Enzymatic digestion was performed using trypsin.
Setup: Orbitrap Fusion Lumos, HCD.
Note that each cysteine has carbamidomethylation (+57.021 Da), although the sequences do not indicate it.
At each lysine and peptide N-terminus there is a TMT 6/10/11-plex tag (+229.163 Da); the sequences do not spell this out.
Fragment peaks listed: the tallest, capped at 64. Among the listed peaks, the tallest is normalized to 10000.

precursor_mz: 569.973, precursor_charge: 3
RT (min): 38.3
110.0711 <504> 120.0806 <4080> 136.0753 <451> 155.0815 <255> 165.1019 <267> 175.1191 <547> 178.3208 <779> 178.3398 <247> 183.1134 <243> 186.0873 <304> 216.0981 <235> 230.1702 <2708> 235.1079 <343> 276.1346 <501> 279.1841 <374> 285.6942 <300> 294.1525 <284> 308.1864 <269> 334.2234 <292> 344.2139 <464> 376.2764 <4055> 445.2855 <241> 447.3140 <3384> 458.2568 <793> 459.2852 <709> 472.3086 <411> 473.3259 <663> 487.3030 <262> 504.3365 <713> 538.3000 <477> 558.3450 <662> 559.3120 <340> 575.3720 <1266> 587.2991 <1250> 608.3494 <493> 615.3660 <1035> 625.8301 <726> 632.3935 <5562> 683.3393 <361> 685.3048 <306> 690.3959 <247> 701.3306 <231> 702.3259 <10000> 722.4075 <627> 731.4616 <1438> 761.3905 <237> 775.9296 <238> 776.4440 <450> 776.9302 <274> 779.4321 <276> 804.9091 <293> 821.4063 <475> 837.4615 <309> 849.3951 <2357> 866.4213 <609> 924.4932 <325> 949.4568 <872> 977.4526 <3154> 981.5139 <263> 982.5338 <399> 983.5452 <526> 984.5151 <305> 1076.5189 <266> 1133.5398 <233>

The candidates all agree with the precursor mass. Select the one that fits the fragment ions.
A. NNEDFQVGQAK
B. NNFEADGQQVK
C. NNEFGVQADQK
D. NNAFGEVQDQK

Option A.

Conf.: 99%
Assignments: imm. F at 120.0806, int GQ at 186.0873, intact tag at 230.1702, int FQ at 276.1346, y4-NH3++ at 308.1864, b1+ at 344.2139, y1+ at 376.2764, y2+ at 447.3140, b2+ at 458.2568, y3-NH3+ at 558.3450, y3+ at 575.3720, b3+ at 587.2991, y4-NH3+ at 615.3660, y9++ at 625.8301, y4+ at 632.3935, b4-NH3+ at 685.3048, b4+ at 702.3259, y5+ at 731.4616, b5+ at 849.3951, a6+ at 949.4568, b6+ at 977.4526, b7+ at 1076.5189, b8+ at 1133.5398